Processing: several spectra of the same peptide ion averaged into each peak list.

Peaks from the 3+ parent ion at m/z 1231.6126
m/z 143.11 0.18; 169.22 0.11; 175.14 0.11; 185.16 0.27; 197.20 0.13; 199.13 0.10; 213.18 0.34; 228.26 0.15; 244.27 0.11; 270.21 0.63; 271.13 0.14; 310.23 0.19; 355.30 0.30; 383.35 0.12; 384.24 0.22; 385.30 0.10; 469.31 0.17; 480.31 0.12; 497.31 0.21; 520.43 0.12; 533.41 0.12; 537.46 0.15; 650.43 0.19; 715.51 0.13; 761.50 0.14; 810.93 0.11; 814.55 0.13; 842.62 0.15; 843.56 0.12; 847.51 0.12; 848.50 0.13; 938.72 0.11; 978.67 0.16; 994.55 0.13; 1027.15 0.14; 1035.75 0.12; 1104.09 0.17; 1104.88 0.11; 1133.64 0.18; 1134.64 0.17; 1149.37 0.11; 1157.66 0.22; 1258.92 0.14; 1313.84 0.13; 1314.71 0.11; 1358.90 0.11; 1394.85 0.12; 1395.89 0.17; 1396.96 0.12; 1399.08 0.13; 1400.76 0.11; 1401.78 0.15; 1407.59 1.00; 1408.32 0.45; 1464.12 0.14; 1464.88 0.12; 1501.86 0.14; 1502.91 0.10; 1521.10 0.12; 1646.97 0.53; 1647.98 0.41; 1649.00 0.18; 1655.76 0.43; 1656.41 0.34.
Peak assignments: 175.14 [y(1) +R] | 533.41 [y(5)] | 847.51 [y(8) +GWA] | 994.55 [y(9) +F] | 1157.66 [y(10) +Y] | 1313.84 [y(12) +GV] | 1400.76 [y(13) +S] | 1501.86 [y(14) +T] | 1027.15 [y(19)++] | 1407.59 [y(26)++] | 1464.12 [y(27)++ +L] | 1521.10 [y(28)++ +N] | 1655.76 [y(31)++ +PTA] | 213.18 [b(2) +VL] | 270.21 [b(3) +G] | 383.35 [b(4) +I] | 480.31 [b(5) +P] | 1646.97 [y(31)-H2O++] | 185.16 [a(2)] | 355.30 [a(4)] | 1314.71 [y(12) M+1] | 1502.91 [y(14) M+1]
Top hit: VLGIPTANLPAEN[Deamidated]FSDVVSEHTSGVYFGWAGLSTR
Assignment confidence: leaning, 80%
Next best: VLGIPTAN[Deamidated]LPAENFSDVVSEHTSGVYFGWAGLSTR [doubtful, 20%]
Localization is not certain.

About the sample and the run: In terms of species, the sample is from Zea mays. These are HCD spectra. Fragments were measured at unit resolution, so match them within 0.5 m/z.